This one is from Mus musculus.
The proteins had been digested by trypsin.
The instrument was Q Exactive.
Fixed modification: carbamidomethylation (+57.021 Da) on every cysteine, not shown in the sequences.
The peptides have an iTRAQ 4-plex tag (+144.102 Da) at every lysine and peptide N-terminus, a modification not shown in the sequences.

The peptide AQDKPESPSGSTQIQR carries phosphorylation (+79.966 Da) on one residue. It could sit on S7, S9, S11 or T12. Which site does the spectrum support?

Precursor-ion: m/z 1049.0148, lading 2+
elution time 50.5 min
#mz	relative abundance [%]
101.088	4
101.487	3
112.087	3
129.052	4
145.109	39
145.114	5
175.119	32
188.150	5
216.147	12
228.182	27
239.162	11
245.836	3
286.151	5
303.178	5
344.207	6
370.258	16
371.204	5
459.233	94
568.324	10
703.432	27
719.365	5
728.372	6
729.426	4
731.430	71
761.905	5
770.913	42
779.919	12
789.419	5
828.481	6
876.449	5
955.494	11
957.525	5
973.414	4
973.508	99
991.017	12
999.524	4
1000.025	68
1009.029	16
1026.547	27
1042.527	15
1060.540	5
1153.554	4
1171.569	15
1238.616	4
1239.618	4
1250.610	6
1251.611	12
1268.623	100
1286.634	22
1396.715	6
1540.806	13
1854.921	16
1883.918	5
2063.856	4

There is a fit between y8 at 876.449 and y9 at 973.508 and S7, and none between y8 at 876.449 and y9 at 973.508 and S9. The ions y7 at 789.419, y8 at 876.449 and y9 at 973.508 fit S7 and not S11. ion(s): y7 at 789.419, y8 at 876.449 and y9 at 973.508 | fits: S7 | does not fit: T12. The location is S7: AQDKPES(ph)PSGSTQIQR.

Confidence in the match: confident, 99%
Assignments: 112.087 -> Imm-R-17, 145.109 -> tag ion, 175.119 -> y1, 188.150 -> a1, 216.147 -> b1, 286.151 -> y2-17, 303.178 -> y2, 344.207 -> b2, 370.258 -> KP internal, 459.233 -> b3, 703.432 -> a4, 728.372 -> b12-98^2, 731.430 -> b4, 770.913 -> y13-98^2, 789.419 -> y7, 828.481 -> b5, 876.449 -> y8, 955.494 -> y9-18, 957.525 -> b6, 973.508 -> y9, 1000.025 -> precursor-98^2, 1026.547 -> b7-98, 1042.527 -> y10-98, 1171.569 -> y11-98, 1268.623 -> y12-98